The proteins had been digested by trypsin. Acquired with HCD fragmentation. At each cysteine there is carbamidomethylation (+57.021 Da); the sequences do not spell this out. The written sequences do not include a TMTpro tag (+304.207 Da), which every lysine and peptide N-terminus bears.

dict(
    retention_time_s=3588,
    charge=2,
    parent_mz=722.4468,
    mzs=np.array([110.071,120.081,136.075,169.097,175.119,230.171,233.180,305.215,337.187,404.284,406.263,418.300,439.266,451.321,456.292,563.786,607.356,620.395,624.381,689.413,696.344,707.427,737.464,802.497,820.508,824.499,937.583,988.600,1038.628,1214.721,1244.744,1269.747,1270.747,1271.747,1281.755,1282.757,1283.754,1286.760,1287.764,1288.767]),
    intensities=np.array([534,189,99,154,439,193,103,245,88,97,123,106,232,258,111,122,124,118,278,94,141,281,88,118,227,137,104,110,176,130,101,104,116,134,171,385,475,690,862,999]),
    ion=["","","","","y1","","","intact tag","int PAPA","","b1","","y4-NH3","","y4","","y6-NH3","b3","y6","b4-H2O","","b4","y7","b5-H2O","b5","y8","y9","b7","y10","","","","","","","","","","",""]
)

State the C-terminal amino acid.
Arginine (R)

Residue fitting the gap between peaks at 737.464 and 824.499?
Measured gap 87.035 versus residue mass 87.032: a match to serine (S).

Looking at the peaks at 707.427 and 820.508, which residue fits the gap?
The spacing of 113.081 matches leucine or isoleucine (L/I), whose residue mass is 113.084.

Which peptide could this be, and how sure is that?
- TTLSLPAPAIR (near certain)

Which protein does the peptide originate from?
Phospholipid phosphatase 3 (PLPP3, O14495), residues 282 to 292.

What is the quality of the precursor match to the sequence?
The error is +0.6 ppm relative to the theoretical m/z of 722.4464.